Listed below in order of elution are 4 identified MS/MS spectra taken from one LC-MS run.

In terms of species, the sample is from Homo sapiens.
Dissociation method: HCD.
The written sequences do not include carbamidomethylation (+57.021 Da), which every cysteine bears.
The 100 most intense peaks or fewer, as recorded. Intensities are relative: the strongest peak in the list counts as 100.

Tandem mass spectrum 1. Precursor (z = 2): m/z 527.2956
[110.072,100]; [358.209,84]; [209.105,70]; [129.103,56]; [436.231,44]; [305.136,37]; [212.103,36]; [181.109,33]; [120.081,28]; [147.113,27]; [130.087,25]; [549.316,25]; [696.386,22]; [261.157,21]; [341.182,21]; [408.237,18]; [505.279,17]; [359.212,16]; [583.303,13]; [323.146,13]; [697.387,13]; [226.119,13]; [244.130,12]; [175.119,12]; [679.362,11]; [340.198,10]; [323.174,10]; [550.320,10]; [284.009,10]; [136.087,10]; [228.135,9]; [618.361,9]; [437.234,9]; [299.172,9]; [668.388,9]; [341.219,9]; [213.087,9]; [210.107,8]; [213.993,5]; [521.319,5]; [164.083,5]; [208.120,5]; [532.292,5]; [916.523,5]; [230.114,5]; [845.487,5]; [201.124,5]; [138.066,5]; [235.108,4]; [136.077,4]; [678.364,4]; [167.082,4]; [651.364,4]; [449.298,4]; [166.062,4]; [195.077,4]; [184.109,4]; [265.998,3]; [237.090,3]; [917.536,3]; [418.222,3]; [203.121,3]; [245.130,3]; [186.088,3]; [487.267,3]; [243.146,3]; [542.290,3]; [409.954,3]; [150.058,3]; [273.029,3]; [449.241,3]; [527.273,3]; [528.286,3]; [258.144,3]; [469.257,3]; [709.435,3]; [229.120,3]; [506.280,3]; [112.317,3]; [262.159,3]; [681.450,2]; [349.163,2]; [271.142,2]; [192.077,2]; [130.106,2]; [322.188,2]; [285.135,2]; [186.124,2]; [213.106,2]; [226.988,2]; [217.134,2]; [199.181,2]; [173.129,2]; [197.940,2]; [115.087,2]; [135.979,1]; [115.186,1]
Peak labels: y1 (147.113), y2 (261.157), y3 (358.209), y4 (505.279), y5 (618.361), y7 (845.487), y8 (916.523), b2 (209.105), b3 (323.146), b4 (436.231), b5 (549.316), b6 (696.386), y1-H2O (129.103), y1-NH3 (130.087), y2-H2O (243.146), y2-NH3 (244.130), y3-H2O (340.198), y3-NH3 (341.182), y4-H2O (487.267), b3-H2O (305.136), b4-H2O (418.222), b5-NH3 (532.292), b6-H2O (678.364), b6-NH3 (679.362), a2 (181.109), a4 (408.237), a5 (521.319), a6 (668.388), PN-CO internal (184.109), AN internal (186.088), PN internal (212.103), FP-CO internal (217.134), NI internal (228.135), FP internal (245.130), ANI internal (299.172), NII internal (341.219), immonium H (110.072), immonium F (120.081), y1-H2O isotope (130.106), b2 isotope (210.107), PN internal isotope (213.106), y2 isotope (262.159), y3 isotope (359.212), b4 isotope (437.234), y4 isotope (506.280), b5 isotope (550.320), b6 isotope (697.387)
Top hit: HANIIFPNK
Confidence in the match: very strong, 99%
Formula: C49H76N14O12
Monoisotopic mass: 1052.5767 Da
Measured neutral mass: 1052.577 Da

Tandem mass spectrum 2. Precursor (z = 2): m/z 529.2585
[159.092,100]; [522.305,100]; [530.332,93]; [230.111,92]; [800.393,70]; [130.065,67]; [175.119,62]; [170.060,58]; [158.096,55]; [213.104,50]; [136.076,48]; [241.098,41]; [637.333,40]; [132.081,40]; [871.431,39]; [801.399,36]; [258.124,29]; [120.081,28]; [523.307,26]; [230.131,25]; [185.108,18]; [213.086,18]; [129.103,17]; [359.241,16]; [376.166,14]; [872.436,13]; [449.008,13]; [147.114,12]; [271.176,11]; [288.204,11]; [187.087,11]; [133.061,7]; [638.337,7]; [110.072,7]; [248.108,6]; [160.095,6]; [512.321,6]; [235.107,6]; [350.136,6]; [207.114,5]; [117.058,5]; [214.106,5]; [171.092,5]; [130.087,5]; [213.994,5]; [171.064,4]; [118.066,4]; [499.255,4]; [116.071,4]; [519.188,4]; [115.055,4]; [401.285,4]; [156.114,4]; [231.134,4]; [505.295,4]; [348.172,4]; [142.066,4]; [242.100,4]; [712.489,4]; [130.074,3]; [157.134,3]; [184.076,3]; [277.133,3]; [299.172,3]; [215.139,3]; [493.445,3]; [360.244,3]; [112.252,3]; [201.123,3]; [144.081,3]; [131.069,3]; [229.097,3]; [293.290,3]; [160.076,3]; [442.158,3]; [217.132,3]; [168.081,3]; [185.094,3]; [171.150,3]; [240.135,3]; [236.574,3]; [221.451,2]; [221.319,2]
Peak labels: y1 (175.119), y2 (288.204), y3 (359.241), y4 (522.305), y5 (637.333), y6 (800.393), y7 (871.431), b2 (258.124), y2-NH3 (271.176), a2 (230.131), AY-CO internal (207.114), AY internal (235.107), AYD internal (350.136), YDY internal (442.158), immonium Y (136.076), immonium W (159.092), immonium W isotope (160.095), a2 isotope (231.134), y3 isotope (360.244), y4 isotope (523.307), y5 isotope (638.337), y6 isotope (801.399), y7 isotope (872.436)
Top hit: WAYDYALR
Confidence in the match: very strong, 99%
Formula: C51H68N12O13
Monoisotopic mass: 1056.5029 Da
Measured neutral mass: 1056.502 Da

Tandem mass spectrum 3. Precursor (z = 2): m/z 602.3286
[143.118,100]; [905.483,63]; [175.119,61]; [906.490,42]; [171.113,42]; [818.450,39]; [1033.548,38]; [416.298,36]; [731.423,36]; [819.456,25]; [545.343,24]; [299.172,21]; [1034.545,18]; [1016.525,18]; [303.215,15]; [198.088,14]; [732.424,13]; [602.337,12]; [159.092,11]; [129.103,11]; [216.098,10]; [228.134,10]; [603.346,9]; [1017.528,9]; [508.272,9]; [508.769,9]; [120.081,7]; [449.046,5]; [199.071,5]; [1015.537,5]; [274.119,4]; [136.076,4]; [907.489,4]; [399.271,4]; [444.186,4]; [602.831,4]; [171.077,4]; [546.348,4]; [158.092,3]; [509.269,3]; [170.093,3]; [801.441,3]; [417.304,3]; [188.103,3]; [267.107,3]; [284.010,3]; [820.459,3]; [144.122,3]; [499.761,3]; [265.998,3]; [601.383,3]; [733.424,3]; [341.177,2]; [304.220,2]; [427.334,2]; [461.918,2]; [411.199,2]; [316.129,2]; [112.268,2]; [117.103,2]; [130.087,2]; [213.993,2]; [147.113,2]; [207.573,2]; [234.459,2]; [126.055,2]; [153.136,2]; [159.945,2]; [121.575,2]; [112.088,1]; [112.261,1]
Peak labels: y1 (175.119), y2 (303.215), y3 (416.298), y4 (545.343), y5 (731.423), y6 (818.450), y7 (905.483), y8 (1033.548), b2 (171.113), b3 (299.172), y1-NH3 (158.092), y3-NH3 (399.271), y8-H2O (1015.537), y8-NH3 (1016.525), y8-H2O++ (508.272), a2 (143.118), QS-CO internal (188.103), QS-H2O internal (198.088), QS internal (216.098), VQ internal (228.134), SW internal (274.119), WE internal (316.129), immonium R-NH3 (112.088), immonium W (159.092), a2 isotope (144.122), y2 isotope (304.220), y3 isotope (417.304), y8-H2O++ isotope (508.769), y8-H2O++ 2nd isotope (509.269), y4 isotope (546.348), y5 isotope (732.424), y5 2nd isotope (733.424), y6 isotope (819.456), y6 2nd isotope (820.459), y7 isotope (906.490), y7 2nd isotope (907.489), y8-NH3 isotope (1017.528), y8 isotope (1034.545)
Top hit: AVQSSWELKR
Confidence in the match: very strong, 99%
Formula: C53H86N16O16
Monoisotopic mass: 1202.6408 Da
Measured neutral mass: 1202.643 Da

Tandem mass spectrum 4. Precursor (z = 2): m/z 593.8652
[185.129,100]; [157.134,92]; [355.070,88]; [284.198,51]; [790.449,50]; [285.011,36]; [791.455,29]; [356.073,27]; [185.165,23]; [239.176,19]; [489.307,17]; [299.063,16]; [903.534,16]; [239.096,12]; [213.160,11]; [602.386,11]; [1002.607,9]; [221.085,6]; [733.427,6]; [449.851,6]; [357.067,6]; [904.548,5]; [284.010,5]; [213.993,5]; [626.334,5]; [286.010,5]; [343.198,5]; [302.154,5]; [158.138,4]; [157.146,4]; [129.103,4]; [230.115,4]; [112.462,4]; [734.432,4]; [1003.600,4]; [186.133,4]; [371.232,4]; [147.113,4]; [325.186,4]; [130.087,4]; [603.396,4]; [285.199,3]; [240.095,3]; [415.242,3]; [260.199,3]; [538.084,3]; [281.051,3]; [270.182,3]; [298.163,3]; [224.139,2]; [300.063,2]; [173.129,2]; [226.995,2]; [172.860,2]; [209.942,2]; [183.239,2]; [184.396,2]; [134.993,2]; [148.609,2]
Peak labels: y1 (147.113), y2 (260.199), y4 (489.307), y5 (602.386), y6 (733.427), y7 (790.449), y8 (903.534), y9 (1002.607), b2 (185.129), b3 (284.198), y1-H2O (129.103), y1-NH3 (130.087), y3-NH3 (371.232), a2 (157.134), IV-CO internal (185.165), IV internal (213.160), TQ internal (230.115), VLG internal (270.182), LGM internal (302.154), ITQ-H2O internal (325.186), ITQ internal (343.198), a2 isotope (158.138), b2 isotope (186.133), b3 isotope (285.199), y6 isotope (734.432), y7 isotope (791.455)
Top hit: AIVLGMITQLK
Confidence in the match: very strong, 99%
Formula: C54H99N13O14S
Monoisotopic mass: 1185.7155 Da
Measured neutral mass: 1185.716 Da